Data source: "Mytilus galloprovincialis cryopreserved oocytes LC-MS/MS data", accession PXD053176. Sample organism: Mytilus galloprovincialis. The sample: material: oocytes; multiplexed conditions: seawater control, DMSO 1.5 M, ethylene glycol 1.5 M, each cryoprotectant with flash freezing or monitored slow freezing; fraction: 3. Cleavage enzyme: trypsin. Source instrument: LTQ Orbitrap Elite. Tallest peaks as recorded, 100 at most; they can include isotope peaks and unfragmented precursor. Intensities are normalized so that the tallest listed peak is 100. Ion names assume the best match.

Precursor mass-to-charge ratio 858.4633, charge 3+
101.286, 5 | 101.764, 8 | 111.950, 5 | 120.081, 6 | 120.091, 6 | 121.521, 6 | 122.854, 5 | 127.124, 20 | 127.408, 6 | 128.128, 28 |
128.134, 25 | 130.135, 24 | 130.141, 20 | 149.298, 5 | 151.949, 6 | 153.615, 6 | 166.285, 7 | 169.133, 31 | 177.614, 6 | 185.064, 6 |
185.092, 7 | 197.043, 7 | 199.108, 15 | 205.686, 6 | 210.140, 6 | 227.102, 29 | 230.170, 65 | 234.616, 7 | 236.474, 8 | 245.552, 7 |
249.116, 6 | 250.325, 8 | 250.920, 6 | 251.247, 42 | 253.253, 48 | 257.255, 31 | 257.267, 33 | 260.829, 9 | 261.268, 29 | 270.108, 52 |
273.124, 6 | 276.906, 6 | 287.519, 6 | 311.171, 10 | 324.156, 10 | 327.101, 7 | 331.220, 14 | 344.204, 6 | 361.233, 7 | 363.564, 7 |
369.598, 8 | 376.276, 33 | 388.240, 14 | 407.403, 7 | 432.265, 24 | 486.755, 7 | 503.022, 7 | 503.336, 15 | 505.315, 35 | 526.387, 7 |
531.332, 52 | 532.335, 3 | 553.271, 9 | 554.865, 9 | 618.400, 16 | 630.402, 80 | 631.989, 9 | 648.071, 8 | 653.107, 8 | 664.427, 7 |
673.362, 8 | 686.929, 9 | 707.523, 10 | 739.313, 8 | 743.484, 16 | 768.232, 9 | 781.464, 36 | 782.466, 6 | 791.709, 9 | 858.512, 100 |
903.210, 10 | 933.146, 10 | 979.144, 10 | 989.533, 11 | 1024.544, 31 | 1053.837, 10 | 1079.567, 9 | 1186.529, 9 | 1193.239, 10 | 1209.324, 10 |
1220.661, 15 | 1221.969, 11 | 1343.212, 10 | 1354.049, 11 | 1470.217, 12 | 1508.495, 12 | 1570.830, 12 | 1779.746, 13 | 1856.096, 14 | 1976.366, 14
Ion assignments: y1 (376.276), y2 (505.315), y3 (618.400), y4 (781.464), y6 (1024.544), y8 (1220.661), b1 (331.220), b2 (432.265), b3 (531.332), b4 (630.402), b5 (743.484), a3 (503.336), int. DPG (270.108), int. PVN (311.171), int. PEP (324.156), cleaved tag (230.170), reporter ion (127.124), reporter ion (128.128), reporter ion (128.134), reporter ion (130.135), reporter ion (130.141), b3 isotope (532.335), y4 isotope (782.466)
Candidates: {"(tmt)-TTVVIDPGDPEPVNEYLEK(tmt)": 0.99}
Mods: a TMT 6/10/11-plex tag on the N-terminus and a TMT 6/10/11-plex tag on K19
Elemental formula: C110[13C]8H187N23[15N]2O38
Calculated monoisotopic mass: 2572.3678 Da
Precursor mass error: +0.1 ppm
Matched intensity: 41%
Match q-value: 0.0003
Species: Mytilus galloprovincialis
Measured neutral mass: 2572.368 Da
Residues whose order the peaks leave open: D6-E11, P12-V13, N14-E15